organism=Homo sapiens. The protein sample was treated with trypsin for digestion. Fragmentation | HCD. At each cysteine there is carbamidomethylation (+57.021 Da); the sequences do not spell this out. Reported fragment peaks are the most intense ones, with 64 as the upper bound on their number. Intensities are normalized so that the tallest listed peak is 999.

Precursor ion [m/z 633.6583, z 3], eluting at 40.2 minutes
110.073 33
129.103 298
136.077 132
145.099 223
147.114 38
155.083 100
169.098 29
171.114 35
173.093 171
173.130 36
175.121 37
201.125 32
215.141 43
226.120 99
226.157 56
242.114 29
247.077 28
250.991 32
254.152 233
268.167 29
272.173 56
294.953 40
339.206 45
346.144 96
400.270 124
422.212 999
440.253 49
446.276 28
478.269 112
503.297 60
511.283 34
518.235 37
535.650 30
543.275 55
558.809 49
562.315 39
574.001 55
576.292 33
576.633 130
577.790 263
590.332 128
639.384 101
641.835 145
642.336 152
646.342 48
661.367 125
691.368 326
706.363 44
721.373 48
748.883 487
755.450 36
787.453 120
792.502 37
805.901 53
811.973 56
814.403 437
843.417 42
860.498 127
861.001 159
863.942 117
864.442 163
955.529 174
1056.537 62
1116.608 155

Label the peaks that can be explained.
y1 +R: 175.121
y6: 843.417
y6 2+: 422.212
y9 2+ +PVD: 577.790
y10 2+ +K: 641.835
y11 2+ +V: 691.368
y12 2+ +D: 748.883
y13 2+ +M: 814.403
y13 3+: 543.275
y14 2+ +V: 863.942
y14 3+: 576.292
b2 +AT: 173.093
b5 +VMD: 518.235
b10: 1056.537
y13-NH3 2+: 805.901
b2-H2O: 155.083
b3-H2O: 254.152
a2: 145.099
TV-CO internal: 173.130
TV internal: 201.125
KP internal: 226.157
MD internal: 247.077
VMD internal: 346.144
DVKP internal: 440.253
Y immonium: 136.077
y10 2+ isotope: 642.336
y14 2+ isotope: 864.442

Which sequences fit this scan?
ATVMDVKPVDYREYGR - 0.99